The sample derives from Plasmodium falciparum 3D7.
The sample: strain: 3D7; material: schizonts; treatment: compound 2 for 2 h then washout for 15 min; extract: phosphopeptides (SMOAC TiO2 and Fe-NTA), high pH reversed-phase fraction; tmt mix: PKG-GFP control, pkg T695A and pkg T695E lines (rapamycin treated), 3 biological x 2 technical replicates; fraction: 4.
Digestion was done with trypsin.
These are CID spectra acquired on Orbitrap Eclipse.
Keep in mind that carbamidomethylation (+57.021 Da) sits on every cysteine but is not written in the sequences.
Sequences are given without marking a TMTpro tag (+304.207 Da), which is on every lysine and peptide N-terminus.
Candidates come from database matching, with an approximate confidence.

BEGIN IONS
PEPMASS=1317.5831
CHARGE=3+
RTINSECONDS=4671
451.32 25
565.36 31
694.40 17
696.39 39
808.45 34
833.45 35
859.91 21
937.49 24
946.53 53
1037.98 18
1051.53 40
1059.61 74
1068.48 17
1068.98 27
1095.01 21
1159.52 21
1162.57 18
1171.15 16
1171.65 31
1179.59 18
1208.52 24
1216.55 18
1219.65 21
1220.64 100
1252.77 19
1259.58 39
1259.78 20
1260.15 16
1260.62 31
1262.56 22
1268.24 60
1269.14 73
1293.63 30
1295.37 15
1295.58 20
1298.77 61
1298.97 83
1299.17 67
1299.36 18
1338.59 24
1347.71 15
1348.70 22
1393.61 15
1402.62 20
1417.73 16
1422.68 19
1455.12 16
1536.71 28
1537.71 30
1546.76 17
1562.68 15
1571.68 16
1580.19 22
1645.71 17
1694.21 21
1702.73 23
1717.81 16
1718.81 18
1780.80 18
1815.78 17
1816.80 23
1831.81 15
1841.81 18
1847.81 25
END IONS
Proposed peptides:
* IYDHIICQS(+79.97)EGDNNQNENENQNENENK (prob. 0.99)
Mods: phosphorylation on S9 | Formula: C145[13C]14H247N44[15N]4O65PS | Matched intensity: 38% | Protein: Symplekin C-terminal domain-containing protein (PF3D7_1218200, Q8I5M6) | Protein's organism: Plasmodium falciparum | Measured neutral mass: 3949.727 Da | Order taken from the database: I1-D3, S9-D12, N13-E17
Annotation:
- 1059.61: b6
- 946.53: b5
- 1051.53: y6
- 696.39: b3
- 833.45: b4
- 808.45: y4
- 565.36: y2
- 1537.71: y10 iso1
- 1293.63: y8
- 1536.71: y10
- 1068.98: y15++ iso1
- 451.32: y1
- 937.49: y5
- 1816.80: b12 iso1
- 1580.19: b24-H3PO4++
- 1219.65: b7
- 1422.68: y9
- 1718.81: b12-H3PO4 iso1
- 1162.57: y7-NH3
- 1179.59: y7
- 1068.48: y15++
- 694.40: y3
- 1815.78: b12
- 1717.81: b12-H3PO4
- 1347.71: b8